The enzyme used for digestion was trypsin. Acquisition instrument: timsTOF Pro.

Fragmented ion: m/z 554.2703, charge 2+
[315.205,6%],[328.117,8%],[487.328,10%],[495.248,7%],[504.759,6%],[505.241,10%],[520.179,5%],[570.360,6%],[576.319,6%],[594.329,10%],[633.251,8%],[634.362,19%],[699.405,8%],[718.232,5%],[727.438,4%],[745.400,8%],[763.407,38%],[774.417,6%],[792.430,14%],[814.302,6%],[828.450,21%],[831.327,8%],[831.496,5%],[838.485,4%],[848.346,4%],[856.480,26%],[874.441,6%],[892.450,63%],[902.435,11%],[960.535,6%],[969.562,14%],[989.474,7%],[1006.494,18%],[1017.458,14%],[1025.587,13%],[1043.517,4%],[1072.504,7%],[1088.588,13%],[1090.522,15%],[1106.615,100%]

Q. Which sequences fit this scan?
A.
  TNEEM[Oxidation]NILK | 0.99

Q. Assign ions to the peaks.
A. 892.45 [y(7)] | 763.41 [y(6)] | 828.45 [y(7)-CH4SO] | 634.36 [y(5)] | 1006.49 [y(8)] | 487.33 [y(4)] | 745.40 [y(6)-H2O] | 328.12 [b(3)-NH3] | 699.41 [y(6)-CH4SO] | 831.33 [b(7)-NH3] | 989.47 [y(8)-NH3] | 874.44 [y(7)-H2O] | 848.35 [b(7)]

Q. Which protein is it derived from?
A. Annexin (L914_16835, W2MLE5), residues 126 to 134 (shared; other genes: 1).

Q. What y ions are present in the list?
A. y4, y5, y6, y7 and y8.

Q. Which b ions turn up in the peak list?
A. b7.

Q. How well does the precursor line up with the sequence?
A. theoretical_mz=554.2712; error=-1.6 ppm.